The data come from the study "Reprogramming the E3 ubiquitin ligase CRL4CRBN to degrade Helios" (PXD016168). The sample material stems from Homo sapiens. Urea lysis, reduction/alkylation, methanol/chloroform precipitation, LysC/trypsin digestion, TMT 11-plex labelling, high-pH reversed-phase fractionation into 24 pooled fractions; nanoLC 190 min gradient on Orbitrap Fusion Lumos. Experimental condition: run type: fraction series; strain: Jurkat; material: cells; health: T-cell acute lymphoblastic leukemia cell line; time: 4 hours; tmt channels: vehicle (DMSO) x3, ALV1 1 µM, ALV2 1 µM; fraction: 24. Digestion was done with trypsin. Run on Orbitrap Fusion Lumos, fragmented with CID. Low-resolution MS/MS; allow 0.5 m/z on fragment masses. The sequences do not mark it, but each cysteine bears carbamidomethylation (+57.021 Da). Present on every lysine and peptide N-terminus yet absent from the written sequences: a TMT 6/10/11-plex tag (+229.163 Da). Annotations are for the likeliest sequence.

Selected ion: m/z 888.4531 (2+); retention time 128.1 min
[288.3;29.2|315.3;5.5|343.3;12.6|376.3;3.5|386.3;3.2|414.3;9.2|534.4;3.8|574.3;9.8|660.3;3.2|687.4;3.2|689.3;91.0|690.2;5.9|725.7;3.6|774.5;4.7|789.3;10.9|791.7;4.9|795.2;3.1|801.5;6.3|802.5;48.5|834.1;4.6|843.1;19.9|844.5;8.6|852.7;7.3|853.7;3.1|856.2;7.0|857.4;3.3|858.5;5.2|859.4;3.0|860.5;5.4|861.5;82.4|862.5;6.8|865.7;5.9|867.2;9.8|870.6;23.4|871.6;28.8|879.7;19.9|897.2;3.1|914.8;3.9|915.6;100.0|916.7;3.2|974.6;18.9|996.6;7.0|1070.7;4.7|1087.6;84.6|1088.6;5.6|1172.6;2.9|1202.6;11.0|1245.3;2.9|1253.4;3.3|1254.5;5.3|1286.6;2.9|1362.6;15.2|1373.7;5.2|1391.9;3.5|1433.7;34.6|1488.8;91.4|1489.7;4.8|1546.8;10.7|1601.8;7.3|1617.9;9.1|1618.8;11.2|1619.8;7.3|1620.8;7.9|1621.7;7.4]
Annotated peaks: 288.3 [y2] | 315.3 [a1] | 343.3 [b1] | 414.3 [b2] | 574.3 [b3] | 689.3 [b4] | 690.2 [b4 isotope] | 774.5 [a5] | 802.5 [b5] | 844.5 [y7-NH3] | 861.5 [y7] | 862.5 [y7 isotope] | 879.7 [p-H2O²⁺] | 915.6 [b6] | 916.7 [b6 isotope] | 974.6 [y8] | 1070.7 [y9-NH3] | 1087.6 [y9] | 1088.6 [y9 isotope] | 1172.6 [b8] | 1202.6 [y10] | 1286.6 [b9] | 1362.6 [y11] | 1373.7 [b10] | 1433.7 [y12] | 1488.8 [b11] | 1489.7 [b11 isotope] | 1601.8 [b12]
Best hit: LACDLLPCNSDLR
How sure: very strong
Other candidates: none close
PTMs: only the fixed ones; Precursor mass error: +0.4 ppm; Matched intensity: 74%; Bonds covered: 11 of 12; Protein: Ankyrin repeat domain-containing protein 39 (ANKRD39, Q53RE8); Residues: 166-178; Neutral mass: 1774.892 Da; Stretches of unproven order: P7-C8